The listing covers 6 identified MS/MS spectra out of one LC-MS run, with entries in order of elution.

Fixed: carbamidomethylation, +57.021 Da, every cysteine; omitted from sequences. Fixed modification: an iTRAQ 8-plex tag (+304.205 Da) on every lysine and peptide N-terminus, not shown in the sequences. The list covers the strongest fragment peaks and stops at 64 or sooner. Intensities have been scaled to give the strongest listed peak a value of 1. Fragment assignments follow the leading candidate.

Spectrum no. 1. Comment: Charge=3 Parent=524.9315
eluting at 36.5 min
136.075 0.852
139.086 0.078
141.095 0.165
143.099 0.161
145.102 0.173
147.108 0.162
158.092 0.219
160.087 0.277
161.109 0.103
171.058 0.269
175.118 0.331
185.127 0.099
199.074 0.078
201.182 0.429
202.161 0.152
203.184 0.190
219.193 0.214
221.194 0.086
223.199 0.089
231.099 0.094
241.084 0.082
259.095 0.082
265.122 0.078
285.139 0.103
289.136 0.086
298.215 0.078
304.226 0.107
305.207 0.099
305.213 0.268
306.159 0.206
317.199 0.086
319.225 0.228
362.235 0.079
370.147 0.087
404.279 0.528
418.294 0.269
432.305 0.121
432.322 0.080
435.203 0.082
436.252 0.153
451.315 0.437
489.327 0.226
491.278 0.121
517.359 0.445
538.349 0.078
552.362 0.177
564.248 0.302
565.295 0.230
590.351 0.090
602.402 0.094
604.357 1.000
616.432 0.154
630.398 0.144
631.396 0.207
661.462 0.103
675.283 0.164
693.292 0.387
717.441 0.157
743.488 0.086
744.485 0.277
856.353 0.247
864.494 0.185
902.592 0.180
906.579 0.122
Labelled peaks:
604.357,b3
136.075,Y immonium
404.279,b1
693.292,y5
175.118,y1
564.248,y4
305.213,tag ion
856.353,y6
158.092,y1-NH3
306.159,y2
675.283,y5-H2O
717.441,b4
289.136,y2-NH3
435.203,y3
Top hit: VAELYEEEMR [99%]

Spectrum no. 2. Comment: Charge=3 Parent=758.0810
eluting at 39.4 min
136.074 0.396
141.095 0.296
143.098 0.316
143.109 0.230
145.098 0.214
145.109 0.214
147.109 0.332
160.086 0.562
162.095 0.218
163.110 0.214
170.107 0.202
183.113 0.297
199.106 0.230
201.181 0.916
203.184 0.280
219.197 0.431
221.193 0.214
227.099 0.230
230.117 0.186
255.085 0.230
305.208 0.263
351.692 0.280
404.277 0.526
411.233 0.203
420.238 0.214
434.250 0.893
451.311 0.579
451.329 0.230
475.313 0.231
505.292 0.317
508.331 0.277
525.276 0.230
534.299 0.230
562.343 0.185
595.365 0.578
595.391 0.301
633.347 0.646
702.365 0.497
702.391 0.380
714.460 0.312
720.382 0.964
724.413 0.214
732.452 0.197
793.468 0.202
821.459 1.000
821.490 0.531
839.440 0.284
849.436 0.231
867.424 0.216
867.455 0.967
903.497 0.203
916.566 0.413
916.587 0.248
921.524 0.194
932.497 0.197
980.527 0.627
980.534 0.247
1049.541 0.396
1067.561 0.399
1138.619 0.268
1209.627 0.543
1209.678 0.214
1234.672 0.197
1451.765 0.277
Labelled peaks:
821.459,y5
867.455,b5
720.382,b4
434.250,b1
633.347,b3
451.311,y1
595.365,y3
1209.627,b9
702.365,b4-H2O
1067.561,b7
1049.541,b7-H2O
505.292,b2
508.331,y2
1451.765,b11
1138.619,b8
980.534,b6
849.436,b5-H2O
724.413,y4
411.233,y5^2
932.497,y6-H2O
Top hit: EAQSFISAAIEPESGK [99%]
Another precursor seems to contribute: VAGISLAYSSVQDVQK (3+), giving b2 475.313, b5 732.452, y4 793.468, b7 916.566, y5 921.524

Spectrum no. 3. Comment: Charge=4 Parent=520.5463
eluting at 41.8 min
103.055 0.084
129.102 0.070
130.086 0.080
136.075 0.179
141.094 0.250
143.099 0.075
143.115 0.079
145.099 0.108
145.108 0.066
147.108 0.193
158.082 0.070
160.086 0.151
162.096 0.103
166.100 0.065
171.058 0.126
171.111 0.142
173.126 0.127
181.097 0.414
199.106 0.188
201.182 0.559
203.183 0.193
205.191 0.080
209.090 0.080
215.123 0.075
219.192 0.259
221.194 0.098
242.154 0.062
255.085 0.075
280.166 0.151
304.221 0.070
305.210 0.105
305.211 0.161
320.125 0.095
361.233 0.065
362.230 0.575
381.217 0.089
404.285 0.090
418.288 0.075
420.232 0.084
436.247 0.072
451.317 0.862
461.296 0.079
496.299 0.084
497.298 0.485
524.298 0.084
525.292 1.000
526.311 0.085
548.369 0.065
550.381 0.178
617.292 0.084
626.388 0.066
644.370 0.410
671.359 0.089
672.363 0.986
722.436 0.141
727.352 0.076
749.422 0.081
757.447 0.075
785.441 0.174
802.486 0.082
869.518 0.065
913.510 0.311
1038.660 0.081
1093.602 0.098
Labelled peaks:
525.292,b2
672.363,b3
451.317,y1
362.230,b1
497.298,a2
181.097,int(PT-H2O)
644.370,a3
913.510,b5
199.106,int(PT)
136.075,Y immonium
550.381,y2
785.441,b4
305.211,tag ion
171.111,int(PT-CO)
722.436,y4
1093.602,b7-H2O
320.125,int(FGD)
526.311,y7-H2O^2
617.292,int(PTVFGD)
757.447,a4
869.518,y5
Top hit: GYFIQPTVFGDVK [99%]

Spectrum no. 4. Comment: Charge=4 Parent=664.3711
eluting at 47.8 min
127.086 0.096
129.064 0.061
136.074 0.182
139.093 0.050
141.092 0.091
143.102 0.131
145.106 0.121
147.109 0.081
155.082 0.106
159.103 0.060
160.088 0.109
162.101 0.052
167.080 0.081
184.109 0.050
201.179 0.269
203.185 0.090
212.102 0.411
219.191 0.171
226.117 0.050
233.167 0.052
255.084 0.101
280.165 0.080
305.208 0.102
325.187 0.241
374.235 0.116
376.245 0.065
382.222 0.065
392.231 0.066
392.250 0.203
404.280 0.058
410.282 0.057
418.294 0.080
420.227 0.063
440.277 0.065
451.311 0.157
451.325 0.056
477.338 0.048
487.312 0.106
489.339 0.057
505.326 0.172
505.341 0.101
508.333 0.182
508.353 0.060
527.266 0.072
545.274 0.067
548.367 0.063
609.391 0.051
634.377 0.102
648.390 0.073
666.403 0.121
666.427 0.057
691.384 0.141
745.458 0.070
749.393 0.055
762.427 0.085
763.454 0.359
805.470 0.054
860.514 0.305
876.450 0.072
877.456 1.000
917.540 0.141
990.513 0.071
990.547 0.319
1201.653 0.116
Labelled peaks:
877.456,b6
212.102,int(PN)
763.454,y5
990.547,b7
860.514,y6
325.187,int(LPN)
392.250,b1
136.074,Y immonium
508.333,y2
505.326,b2
691.384,b4
917.540,y7
666.403,y4
1201.653,b9
487.312,b2-H2O
155.082,int(GP)
634.377,b3
127.086,int(GP-CO)
762.427,b5
648.390,y4-H2O
745.458,y5-H2O
451.325,y1
609.391,y3
184.109,int(PN-CO)
477.338,a2
Top hit: SLEGADLPNLLFYGPPGTGK [99%]

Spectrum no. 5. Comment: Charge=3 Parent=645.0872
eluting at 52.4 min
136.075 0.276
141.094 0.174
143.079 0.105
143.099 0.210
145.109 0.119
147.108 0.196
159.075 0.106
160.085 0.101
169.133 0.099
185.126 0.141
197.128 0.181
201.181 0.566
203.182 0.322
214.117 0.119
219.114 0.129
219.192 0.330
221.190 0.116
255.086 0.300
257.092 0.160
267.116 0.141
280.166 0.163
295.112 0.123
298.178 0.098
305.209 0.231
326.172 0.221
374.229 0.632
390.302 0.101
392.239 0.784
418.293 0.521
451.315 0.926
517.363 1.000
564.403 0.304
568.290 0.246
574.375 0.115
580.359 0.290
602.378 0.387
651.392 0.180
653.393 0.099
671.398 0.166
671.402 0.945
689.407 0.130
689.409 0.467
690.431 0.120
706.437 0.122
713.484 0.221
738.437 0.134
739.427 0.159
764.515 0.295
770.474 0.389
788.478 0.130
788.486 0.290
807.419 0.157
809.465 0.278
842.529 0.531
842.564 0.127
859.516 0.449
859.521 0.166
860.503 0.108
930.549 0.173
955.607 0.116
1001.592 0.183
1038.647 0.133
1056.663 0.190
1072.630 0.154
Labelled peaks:
517.363,b2
451.315,y1
842.529,b5
418.293,b1
602.378,y8-NH3^2
564.403,y2
764.515,y4
713.484,b4
326.172,int(PVE)
1056.663,b7
1038.647,b7-H2O
955.607,b6
390.302,a1
Top hit: IVPVEITISLLK [99%]

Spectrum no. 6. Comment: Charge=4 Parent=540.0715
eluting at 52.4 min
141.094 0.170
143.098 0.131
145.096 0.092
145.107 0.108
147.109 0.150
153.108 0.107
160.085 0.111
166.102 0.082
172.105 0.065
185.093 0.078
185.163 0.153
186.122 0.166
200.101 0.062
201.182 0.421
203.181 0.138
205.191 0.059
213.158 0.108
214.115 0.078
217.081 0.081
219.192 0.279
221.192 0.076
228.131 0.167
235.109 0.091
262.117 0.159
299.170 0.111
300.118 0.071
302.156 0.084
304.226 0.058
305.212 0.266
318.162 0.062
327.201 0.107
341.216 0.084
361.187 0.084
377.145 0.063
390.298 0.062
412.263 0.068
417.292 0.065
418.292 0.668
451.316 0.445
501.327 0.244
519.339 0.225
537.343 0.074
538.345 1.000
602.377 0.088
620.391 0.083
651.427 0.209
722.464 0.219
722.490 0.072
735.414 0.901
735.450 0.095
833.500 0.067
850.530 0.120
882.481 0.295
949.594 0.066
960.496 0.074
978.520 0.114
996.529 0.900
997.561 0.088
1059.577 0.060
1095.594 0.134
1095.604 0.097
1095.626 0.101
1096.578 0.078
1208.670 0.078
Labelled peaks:
538.345,y2
735.414,b4
996.529,b6
418.292,b1
451.316,y1
882.481,b5
305.212,tag ion
501.327,b2-H2O
519.339,b2
722.464,y4
651.427,y3
228.131,int(VQ)
186.122,int(NV-CO)
262.117,int(FN)
185.163,int(VI-CO)
850.530,y5
978.520,b6-H2O
299.170,int(VQA)
213.158,int(VI)
327.201,int(NVI)
1095.604,b7
602.377,b3-H2O
341.216,int(IVQ)
361.187,int(FNV)
620.391,b3
217.081,int(TD)
214.115,int(NV)
1208.670,b8
833.500,y5-NH3
949.594,y6
172.105,int(QA-CO)
377.145,int(DFN)
200.101,int(QA)
390.298,a1
Top hit: LTTDFNVIVQALSK [99%]

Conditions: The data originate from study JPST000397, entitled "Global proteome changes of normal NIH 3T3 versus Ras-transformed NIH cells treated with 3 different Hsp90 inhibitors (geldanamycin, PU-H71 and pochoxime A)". Sample: Mus musculus. An isogenic pair of normal and Ras-transformed NIH-3T3 mouse fibroblasts was used to test how three chemically different Hsp90 inhibitors (geldanamycin, PU-H71, pochoxime A) change the proteome, and whether transformed cells are more sensitive. Cells were treated at IC25 doses or with DMSO for 24 h, and the eight conditions were multiplexed with iTRAQ 8-plex in three biological experiments, each fractionated before LC-MS/MS. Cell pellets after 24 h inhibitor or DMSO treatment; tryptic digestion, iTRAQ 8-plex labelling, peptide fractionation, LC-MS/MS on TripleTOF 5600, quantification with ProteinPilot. Sample details: material: cultured fibroblast cells; time: 24 h treatment; medium: DMEM with 10% fetal bovine serum; mixed in run: normal NIH-3T3 and Ras-transformed NIH-3T3 cells treated with vehicle (DMSO), geldanamycin, PU-H71 or pochoxime A. Digestion was done with trypsin. The measurements were made on TripleTOF 5600.